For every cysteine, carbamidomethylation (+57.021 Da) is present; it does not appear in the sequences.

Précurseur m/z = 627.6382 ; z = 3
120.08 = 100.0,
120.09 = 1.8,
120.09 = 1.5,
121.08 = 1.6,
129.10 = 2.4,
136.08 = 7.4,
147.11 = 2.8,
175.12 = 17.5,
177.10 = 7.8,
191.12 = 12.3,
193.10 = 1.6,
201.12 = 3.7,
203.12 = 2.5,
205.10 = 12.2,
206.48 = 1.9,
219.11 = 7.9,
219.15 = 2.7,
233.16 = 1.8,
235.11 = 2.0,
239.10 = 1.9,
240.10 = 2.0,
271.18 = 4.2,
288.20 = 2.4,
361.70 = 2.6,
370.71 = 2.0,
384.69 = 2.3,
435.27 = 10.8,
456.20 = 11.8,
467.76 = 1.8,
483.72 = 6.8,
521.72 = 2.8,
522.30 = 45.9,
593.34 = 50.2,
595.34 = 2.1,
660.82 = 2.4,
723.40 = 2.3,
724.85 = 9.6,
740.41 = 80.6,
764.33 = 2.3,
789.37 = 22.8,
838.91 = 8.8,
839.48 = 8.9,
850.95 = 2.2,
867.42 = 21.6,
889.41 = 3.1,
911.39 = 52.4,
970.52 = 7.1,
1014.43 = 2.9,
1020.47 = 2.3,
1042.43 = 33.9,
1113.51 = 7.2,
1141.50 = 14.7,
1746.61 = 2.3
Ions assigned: 175.12: y1 +R | 288.20: y2 +I | 435.27: y3 +F | 522.30: y4 +S | 593.34: y5 +A | 740.41: y6 +F | 370.71: y6++ | 839.48: y7 +V | 970.52: y8 +M | 660.82: y11++ +NVD[Cation:Na] | 724.85: y12++ +Q | 789.37: y13++ +E | 838.91: y14++ +V | 867.42: y15++ +G | 205.10: b2 +FG | 911.39: b8 | 1042.43: b9 +M | 1141.50: b10 +V | 271.18: y2-NH3 | 361.70: y6-H2O++ | 177.10: a2 | 1014.43: a9 | 1113.51: a10 | 191.12: internal-FA-CO | 219.11: internal-FA | 235.11: internal-SF | 120.08: immonium F
Rank 1: FGVEQNVDMVFASFIR plus a sodium ion in place of a proton (+21.982 Da), site not determined
Confidence: 90%
Could also be: none found
Measured neutral mass: 1879.893 Da

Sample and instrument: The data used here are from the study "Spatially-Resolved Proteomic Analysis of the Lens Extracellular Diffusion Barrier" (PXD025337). Sampled organism(s): Bos taurus. Sample details: material: lens cortex (laser capture microdissected). The proteins were cleaved with trypsin. Note that the data were acquired on Q Exactive Plus with HCD fragmentation.